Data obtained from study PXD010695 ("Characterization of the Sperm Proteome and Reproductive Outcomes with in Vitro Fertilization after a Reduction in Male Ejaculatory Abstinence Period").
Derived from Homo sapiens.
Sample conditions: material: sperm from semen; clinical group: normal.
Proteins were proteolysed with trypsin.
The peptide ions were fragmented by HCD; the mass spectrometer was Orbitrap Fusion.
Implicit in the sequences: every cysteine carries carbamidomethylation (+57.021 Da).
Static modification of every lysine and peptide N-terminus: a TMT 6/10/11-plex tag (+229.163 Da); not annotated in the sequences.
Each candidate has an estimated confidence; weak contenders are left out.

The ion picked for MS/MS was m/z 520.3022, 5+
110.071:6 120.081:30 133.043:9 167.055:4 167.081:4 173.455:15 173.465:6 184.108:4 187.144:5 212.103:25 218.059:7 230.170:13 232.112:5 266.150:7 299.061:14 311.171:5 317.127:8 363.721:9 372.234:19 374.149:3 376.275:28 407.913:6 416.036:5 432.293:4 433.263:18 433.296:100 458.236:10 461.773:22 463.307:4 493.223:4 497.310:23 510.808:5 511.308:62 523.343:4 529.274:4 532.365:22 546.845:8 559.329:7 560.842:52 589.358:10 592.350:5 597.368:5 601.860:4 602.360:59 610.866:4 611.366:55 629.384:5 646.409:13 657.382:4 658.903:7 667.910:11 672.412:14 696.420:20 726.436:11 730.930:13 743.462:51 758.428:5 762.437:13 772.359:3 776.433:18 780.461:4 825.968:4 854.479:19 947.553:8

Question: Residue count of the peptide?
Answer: Length: 18 residues.

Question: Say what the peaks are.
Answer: imm. F at 120.081, imm. C(cam) at 133.043, PN-CO internal at 184.108, PN internal at 212.103, GC internal at 218.059, intact tag at 230.170, PNV internal at 311.171, GCV internal at 317.127, y5-NH3^2+ at 363.721, y5^2+ at 372.234, GCVG internal at 374.149, y1 at 376.275, b3^2+ at 433.263, y2 at 433.296, b4^2+ at 461.773, b5^2+ at 511.308, y3 at 532.365, b6^2+ at 560.842, b7-H2O^2+ at 602.360, b7^2+ at 611.366, y4-NH3 at 629.384, y4 at 646.409, b8-H2O^2+ at 658.903, b8^2+ at 667.910, b9^2+ at 696.420, y5-NH3 at 726.436, y5 at 743.462, b10^2+ at 776.433, b11^2+ at 825.968, b12^2+ at 854.479, y7 at 947.553

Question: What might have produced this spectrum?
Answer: YKDGVVTIGCVGFPNVGK
Probability: 0.99

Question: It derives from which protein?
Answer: Guanine nucleotide-binding protein-like 1 (GNL1, P36915), residues 356 to 373.

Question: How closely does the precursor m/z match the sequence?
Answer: The calculated value is m/z 520.3004, and the resulting error is +3.5 ppm.

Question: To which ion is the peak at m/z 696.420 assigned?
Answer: For m/z 696.420, the assignment is b9^2+: the first 9 residues (YKDGVVTIG), charge 2+.

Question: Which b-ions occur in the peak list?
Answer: b3, b4, b5, b6, b7, b8, b9, b10, b11 and b12.